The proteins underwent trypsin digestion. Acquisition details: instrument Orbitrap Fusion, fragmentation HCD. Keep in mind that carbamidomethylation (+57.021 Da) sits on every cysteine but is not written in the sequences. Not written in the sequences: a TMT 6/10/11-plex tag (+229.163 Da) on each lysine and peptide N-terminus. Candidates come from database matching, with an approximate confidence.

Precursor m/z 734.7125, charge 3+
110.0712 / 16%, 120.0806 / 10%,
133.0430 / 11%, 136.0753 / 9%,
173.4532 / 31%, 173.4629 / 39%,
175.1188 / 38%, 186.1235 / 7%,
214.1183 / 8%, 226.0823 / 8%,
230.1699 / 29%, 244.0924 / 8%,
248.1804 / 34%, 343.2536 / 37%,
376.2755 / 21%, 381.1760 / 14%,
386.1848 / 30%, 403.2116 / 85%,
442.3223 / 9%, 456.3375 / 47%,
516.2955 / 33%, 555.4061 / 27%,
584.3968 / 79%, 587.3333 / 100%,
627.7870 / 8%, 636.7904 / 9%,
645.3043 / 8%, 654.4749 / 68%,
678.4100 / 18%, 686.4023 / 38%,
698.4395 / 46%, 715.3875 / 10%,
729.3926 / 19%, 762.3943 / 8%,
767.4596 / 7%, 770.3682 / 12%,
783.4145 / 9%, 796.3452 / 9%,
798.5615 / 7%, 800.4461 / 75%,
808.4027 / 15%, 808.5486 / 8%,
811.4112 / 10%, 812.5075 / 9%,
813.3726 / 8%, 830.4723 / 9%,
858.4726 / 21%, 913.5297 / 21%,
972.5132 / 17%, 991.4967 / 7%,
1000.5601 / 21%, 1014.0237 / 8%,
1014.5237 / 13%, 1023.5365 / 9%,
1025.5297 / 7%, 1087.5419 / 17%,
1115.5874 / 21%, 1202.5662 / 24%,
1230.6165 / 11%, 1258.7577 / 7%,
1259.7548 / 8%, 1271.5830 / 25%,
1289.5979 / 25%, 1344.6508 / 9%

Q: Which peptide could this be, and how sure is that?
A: LLQNCNDDSLNVALPMR (99%)

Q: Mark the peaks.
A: 175.1188 = y1 +R, 403.2116 = y3 +PM, 516.2955 = y4 +L, 587.3333 = y5 +A, 686.4023 = y6 +V, 800.4461 = y7 +N, 913.5297 = y8 +L, 1000.5601 = y9 +S, 1115.5874 = y10 +D, 1230.6165 = y11 +D, 1344.6508 = y12 +N, 343.2536 = b1 +L, 456.3375 = b2 +L, 584.3968 = b3 +Q, 698.4395 = b4 +N, 858.4726 = b5 +C, 972.5132 = b6 +N, 1087.5419 = b7 +D, 1202.5662 = b8 +D, 1289.5979 = b9 +S, 386.1848 = y3-NH3, 783.4145 = y7-NH3, 1271.5830 = b9-H2O, 830.4723 = a5, 186.1235 = internal NV-CO, 214.1183 = internal NV, 133.0430 = C(cam) immonium, 230.1699 = whole tag

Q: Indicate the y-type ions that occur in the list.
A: y1, y3, y4, y5, y6, y7, y8, y9, y10, y11 and y12.

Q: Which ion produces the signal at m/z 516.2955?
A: m/z 516.2955 corresponds to y4, i.e. the last 4 residues (LPMR), charge 1+.

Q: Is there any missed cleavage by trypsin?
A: Zero.